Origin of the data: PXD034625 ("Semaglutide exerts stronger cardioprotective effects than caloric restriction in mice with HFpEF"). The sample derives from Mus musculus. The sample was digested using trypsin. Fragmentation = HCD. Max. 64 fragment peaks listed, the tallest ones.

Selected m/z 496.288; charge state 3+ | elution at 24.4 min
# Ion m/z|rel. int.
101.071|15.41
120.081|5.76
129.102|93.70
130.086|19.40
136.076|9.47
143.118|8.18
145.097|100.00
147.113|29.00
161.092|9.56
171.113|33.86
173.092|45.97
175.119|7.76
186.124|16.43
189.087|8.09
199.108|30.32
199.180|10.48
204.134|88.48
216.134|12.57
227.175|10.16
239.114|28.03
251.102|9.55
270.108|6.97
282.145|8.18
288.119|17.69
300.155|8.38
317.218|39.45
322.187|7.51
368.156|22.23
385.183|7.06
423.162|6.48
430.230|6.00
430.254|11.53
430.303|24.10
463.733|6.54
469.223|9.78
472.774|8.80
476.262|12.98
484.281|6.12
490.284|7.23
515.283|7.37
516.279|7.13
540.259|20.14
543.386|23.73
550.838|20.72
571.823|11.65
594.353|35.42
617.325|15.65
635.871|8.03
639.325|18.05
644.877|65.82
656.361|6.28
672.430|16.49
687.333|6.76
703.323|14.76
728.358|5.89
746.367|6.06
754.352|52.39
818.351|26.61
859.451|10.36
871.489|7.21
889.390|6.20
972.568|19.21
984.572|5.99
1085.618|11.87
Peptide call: [+27.9949]-AVTSKGDKELLIGK 0.85
PTMs: formylation on the N-terminus; Explained intensity: 54%; Bonds covered: 11 of 13; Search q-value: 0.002; Residues whose order the peaks leave open: A1-V2, G6-D7
Fragment matches:
147.11	y1
204.13	y2
317.22	y3
430.30	y4
543.39	y5
672.43	y6
972.57	y9
550.84	y10²⁺
594.35	y11²⁺
644.88	y12²⁺
430.25	y12³⁺
199.11	b2
300.16	b3
515.28	b5
687.33	b7
129.10	y1-H2O
130.09	y1-NH3
186.12	y2-H2O
635.87	y12-H2O²⁺
282.15	b3-H2O
463.73	b9-H2O²⁺
171.11	a2
490.28	precursor-H2O³⁺
161.09	TS-CO internal
189.09	TS internal
199.18	LL-CO internal
216.13	SK internal
227.18	LL internal